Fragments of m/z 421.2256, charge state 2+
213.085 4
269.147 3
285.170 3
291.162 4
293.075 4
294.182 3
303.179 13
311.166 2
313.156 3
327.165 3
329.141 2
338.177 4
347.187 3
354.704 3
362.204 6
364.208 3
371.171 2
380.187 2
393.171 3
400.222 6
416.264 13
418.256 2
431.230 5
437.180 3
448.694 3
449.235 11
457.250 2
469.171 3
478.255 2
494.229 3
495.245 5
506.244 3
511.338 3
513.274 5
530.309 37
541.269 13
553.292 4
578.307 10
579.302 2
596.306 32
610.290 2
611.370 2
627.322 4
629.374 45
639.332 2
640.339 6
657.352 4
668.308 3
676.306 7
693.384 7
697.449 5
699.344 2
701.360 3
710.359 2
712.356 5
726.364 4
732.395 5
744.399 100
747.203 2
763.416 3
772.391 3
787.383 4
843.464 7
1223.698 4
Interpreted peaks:
- y7, 744.399
- y6, 629.374
- y5, 530.309
- b6, 596.306
- y3, 303.179
- y4, 416.264
- y5-NH3, 513.274
- b2, 213.085
- y3-H2O, 285.170
Suggested sequence: PDVNLGAR
Confidence: 0.90
PTMs: none; Cleavages seen: 6 of 7; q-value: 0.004; Protein match: RagB/SusD family nutrient uptake outer membrane protein (BKM63_00025, A0A1J7BYA9); Protein positions: 513-520; Protein's organism: Flavobacterium johnsoniae; Measured neutral mass: 840.437 Da

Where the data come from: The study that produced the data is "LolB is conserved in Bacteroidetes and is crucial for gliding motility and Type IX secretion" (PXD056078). Species: Flavobacterium johnsoniae. Proteolysis was carried out with trypsin. Measured on timsTOF Pro.